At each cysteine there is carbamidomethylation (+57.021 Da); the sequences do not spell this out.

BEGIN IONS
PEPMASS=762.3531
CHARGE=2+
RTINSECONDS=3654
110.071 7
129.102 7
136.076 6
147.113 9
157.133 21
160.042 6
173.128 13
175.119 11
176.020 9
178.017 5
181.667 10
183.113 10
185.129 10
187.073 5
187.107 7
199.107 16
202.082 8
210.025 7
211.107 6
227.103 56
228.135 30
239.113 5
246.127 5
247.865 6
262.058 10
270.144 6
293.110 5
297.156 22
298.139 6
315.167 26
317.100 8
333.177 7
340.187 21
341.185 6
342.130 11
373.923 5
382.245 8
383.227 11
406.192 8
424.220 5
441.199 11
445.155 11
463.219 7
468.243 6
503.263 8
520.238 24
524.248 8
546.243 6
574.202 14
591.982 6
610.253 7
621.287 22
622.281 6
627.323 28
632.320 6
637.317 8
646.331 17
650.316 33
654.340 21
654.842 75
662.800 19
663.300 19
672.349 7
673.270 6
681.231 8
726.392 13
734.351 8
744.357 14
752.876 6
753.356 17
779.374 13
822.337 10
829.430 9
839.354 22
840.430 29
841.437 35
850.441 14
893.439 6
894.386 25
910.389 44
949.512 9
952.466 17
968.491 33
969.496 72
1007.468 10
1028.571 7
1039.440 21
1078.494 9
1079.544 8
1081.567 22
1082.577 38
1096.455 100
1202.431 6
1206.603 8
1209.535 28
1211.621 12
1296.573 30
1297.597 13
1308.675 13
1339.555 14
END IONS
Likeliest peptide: LNSLGEAW(diox)TGGGSDK 0.90
Theoretical neutral mass: 1522.6900 Da
Mass error: +1.1 ppm
Explained intensity: 29%
Backbone bonds with an ion: 11 of 14
Species: Mycobacterium tuberculosis
Observed mass: 1522.692 Da
Identified fragments: 147.113 is y1, 406.192 is y4, 463.219 is y5, 520.238 is y6, 621.287 is y7, 839.354 is y8, 910.389 is y9, 1039.440 is y10, 1096.455 is y11, 1209.535 is y12, 1296.573 is y13, 228.135 is b2, 315.167 is b3, 129.102 is y1-18, 822.337 is y8-17, 211.107 is b2-17, 297.156 is b3-18, 298.139 is b3-17, 468.243 is b5-17, 753.356 is precursor-18^2+, 202.082 is internal-GGS

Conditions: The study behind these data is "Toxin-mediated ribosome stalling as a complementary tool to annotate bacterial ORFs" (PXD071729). Sample source (organism): Mycobacterium tuberculosis H37Rv. Digestion protease: trypsin. What were the spectra measured on? Orbitrap Eclipse.